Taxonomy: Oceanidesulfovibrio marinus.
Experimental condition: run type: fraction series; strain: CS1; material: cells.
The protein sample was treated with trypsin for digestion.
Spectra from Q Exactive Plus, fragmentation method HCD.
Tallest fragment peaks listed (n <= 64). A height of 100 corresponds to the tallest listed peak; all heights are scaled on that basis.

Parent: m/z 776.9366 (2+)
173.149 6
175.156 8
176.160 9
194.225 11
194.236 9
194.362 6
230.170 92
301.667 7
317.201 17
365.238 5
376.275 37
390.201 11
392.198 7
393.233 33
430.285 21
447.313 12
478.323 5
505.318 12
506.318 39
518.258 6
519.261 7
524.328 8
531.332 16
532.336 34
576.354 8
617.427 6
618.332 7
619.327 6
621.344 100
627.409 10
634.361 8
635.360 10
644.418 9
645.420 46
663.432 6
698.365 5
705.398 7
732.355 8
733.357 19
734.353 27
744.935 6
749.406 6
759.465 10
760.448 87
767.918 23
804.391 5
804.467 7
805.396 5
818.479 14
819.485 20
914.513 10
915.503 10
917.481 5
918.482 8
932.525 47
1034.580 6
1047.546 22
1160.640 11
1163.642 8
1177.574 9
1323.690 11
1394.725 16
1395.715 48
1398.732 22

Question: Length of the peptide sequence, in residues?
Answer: It contains 9 residues.

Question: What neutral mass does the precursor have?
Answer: Subtract 1.00728 from the m/z and multiply the result by 2: 1551.859 Da.

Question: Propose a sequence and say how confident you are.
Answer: (+229.16)-YLN(+0.98)QVEEAK(+229.16), 0.99

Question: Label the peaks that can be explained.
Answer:
y(1) +K(+229.16)	376.275
y(2) +A	447.313
y(3) +E	576.354
y(4) +E	705.398
y(5) +V	804.467
y(6) +Q	932.525
y(7) +N(+0.98)	1047.546
y(8) +L	1160.640
b(1) +(+229.16)-Y	393.233
b(2) +L	506.318
b(3) +N(+0.98)	621.344
b(4) +Q	749.406
y(2)-NH3	430.285
y(6)-H2O	914.513
y(6)-NH3	915.503
a(1)	365.238
a(2)	478.323
cleaved tag	230.170

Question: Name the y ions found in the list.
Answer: y1, y2, y3, y4, y5, y6, y7 and y8.

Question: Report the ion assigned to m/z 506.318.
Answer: That peak, m/z 506.318, is b(2): the first 2 residues (YL), charge 1+.

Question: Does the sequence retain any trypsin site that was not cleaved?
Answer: None present.